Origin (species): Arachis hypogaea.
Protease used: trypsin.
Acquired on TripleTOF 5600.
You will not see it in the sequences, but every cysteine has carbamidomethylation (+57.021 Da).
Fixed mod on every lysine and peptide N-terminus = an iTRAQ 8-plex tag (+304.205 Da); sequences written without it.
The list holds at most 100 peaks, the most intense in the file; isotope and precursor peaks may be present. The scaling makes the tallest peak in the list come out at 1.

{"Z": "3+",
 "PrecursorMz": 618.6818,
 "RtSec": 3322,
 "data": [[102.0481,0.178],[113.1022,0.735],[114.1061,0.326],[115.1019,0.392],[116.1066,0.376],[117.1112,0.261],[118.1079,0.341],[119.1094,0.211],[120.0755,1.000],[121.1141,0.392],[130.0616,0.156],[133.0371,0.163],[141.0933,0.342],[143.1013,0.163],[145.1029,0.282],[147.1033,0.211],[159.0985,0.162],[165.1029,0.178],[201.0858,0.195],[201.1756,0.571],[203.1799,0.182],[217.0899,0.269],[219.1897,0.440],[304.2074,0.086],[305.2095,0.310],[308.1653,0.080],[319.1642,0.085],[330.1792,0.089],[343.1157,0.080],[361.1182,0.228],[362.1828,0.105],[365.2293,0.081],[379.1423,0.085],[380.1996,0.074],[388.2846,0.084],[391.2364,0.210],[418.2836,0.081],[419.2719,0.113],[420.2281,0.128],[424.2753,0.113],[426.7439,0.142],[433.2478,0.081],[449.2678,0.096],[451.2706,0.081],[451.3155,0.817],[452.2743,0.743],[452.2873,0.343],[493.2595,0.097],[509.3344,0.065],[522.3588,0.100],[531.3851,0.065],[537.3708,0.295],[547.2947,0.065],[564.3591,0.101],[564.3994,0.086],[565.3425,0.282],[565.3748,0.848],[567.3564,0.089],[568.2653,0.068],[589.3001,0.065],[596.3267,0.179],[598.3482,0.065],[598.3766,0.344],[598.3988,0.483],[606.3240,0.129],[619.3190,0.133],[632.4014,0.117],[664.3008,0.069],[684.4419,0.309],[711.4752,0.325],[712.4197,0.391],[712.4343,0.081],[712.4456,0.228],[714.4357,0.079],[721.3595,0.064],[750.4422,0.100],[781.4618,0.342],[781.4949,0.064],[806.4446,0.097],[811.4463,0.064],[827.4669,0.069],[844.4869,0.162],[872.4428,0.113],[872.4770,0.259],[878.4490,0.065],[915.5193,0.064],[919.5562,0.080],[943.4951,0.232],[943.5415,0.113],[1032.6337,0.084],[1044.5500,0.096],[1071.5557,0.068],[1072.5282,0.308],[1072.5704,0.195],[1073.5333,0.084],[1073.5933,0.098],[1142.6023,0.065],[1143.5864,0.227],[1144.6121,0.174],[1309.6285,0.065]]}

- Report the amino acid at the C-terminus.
  Residue: lysine (K).

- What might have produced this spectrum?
  1) FLFCAEAIFK [0.99]

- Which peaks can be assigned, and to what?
  b(2) = 565.3748; y(1) = 451.3155; reporter ion = 113.1022; reporter ion = 115.1019; reporter ion = 121.1141; reporter ion = 116.1066; y(2) = 598.3766; b(1) = 452.2873; reporter ion = 118.1079; reporter ion = 114.1061; y(3) = 711.4752; a(3) = 684.4419; b(6) = 1072.5282; a(2) = 537.3708; reporter ion = 117.1112; b(4) = 872.4770; b(5) = 943.4951; int. CAE = 361.1182; b(7) = 1143.5864; reporter ion = 119.1094; a(6) = 1044.5500; int. FCA = 379.1423; b(6) isotope = 1073.5333; b(3) = 712.4343; y(7) = 1142.6023

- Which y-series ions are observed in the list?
  y1, y2, y3 and y7.

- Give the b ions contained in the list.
  b1, b2, b3, b4, b5, b6 and b7.

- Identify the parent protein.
  Ribulose bisphosphate carboxylase large chain (Ahy_A09g044407, A0A445BK17), residues 182 to 191; it is shared, with other genes numbering 7.